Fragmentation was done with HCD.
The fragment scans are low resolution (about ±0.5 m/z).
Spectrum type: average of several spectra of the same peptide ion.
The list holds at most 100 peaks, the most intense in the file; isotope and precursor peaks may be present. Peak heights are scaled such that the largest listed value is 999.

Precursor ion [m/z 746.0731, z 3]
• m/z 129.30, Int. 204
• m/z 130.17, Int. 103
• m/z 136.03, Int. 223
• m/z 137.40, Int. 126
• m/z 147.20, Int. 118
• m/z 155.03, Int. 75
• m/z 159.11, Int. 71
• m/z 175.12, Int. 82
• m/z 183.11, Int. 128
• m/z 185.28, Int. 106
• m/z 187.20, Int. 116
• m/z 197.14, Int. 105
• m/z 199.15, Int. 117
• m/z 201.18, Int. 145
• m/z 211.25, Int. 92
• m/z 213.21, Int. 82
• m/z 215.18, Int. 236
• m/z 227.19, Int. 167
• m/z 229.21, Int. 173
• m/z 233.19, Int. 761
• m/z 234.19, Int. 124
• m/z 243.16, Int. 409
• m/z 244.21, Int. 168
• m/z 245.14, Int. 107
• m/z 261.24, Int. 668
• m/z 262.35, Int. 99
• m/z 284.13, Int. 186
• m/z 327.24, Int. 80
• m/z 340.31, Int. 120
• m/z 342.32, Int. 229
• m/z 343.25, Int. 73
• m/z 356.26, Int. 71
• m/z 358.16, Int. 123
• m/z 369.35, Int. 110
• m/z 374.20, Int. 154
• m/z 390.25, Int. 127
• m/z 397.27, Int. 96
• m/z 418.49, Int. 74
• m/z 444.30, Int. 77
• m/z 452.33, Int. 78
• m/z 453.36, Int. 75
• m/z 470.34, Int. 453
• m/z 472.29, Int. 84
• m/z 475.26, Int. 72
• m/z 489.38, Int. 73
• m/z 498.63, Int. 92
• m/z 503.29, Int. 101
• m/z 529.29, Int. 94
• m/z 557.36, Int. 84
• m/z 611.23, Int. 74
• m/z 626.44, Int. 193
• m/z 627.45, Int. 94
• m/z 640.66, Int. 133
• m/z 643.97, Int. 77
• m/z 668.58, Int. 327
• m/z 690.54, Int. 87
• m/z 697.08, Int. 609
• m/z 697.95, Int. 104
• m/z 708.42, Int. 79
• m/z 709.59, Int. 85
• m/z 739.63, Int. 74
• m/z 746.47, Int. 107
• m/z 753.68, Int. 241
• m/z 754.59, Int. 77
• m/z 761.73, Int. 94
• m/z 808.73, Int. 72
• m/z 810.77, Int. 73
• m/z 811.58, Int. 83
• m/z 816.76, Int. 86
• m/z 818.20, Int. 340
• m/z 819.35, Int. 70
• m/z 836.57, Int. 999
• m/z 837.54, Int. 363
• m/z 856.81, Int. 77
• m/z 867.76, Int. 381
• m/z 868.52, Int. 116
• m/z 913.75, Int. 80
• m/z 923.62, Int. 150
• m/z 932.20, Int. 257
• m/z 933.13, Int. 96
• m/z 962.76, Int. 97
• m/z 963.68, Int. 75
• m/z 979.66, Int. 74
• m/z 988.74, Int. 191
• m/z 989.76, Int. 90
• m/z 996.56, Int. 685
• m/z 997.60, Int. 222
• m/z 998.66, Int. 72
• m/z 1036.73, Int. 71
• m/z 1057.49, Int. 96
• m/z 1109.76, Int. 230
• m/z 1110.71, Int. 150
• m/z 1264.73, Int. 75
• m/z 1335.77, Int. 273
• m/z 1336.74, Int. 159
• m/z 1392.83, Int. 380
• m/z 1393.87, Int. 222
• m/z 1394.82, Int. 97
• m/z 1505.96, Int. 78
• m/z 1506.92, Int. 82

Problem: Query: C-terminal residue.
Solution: Lysine (K).

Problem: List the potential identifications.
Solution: LFLEVELGPELC(cam)PIRPPEK
Estimated confidence: secure, 99%

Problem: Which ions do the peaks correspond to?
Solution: y1 = 147.20, y3^2+ = 187.20, a2 = 233.19, b2-H2O = 243.16, b2 = 261.24, b3 = 374.20, y4-H2O = 452.33, y4 = 470.34, a4 = 475.26, b4 = 503.29, y5 = 626.44, y5 isotope = 627.45, y11^2+ = 668.58, y12^2+ = 697.08, y18^3+ = 708.42, y6 = 739.63, y13^2+ = 753.68, y14^2+ = 818.20, y7 = 836.57, y7 isotope = 837.54, y15^2+ = 867.76, y16^2+ = 932.20, y17^2+ = 988.74, y8 = 996.56, y8 isotope = 997.60, b9 = 998.66, b18-H2O^2+ = 1036.73, y9 = 1109.76, y9 isotope = 1110.71, y11 = 1335.77, y11 isotope = 1336.74, y12 = 1392.83, y12 isotope = 1393.87, y13 = 1505.96, y13 isotope = 1506.92

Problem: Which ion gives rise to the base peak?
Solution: Identity of m/z 836.57: y7 - the last 7 residues (PIRPPEK), charge 1+.